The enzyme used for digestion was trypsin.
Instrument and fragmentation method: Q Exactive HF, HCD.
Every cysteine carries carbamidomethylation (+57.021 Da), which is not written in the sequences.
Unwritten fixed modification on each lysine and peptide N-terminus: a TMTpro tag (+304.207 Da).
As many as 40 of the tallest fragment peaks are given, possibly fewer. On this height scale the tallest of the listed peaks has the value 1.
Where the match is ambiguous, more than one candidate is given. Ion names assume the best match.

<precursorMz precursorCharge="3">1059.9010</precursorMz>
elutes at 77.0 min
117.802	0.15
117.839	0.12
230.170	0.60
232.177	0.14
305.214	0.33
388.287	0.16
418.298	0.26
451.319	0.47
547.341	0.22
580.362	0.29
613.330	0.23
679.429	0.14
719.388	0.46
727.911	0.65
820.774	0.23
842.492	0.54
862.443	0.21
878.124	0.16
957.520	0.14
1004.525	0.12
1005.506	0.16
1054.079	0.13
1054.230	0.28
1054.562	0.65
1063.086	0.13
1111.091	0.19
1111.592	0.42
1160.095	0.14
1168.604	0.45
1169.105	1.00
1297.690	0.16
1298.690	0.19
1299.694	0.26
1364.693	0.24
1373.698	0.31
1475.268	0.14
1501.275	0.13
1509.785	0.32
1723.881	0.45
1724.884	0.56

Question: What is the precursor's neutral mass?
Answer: 3176.681 Da = 3 × (m/z − 1.00728).

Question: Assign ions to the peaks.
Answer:
* 451.32 = y1 +K
* 580.36 = y2 +E
* 679.43 = y3 +V
* 842.49 = y4 +Y
* 957.52 = y5 +D
* 727.91 = y9++
* 418.30 = b1 +L
* 547.34 = b2 +E
* 719.39 = b4 +GD
* 1004.53 = b6 +RE
* 1509.79 = b11
* 1723.88 = b13 +VD
* 862.44 = b13++
* 1111.09 = b17++
* 1168.60 = b18++ +D
* 1160.10 = b18-NH3++
* 1054.23 = precursor-NH3+++
* 305.21 = intact tag
* 1054.56 = precursor-NH3+++ iso1
* 1111.59 = b17++ iso1
* 1169.11 = b18++ iso1
* 1724.88 = b13 iso1

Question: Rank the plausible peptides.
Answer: LEGDRESTLGFVDLLRDDYVEK - 0.99

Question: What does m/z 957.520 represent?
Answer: The ion y5 accounts for m/z 957.520: the last 5 residues (DYVEK), charge 1+.

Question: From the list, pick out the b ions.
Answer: b1, b2, b4, b6, b11, b13, b17 and b18.

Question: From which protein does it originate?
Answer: Ribulose bisphosphate carboxylase large chain (rbcL, O03042), residues 335 to 356.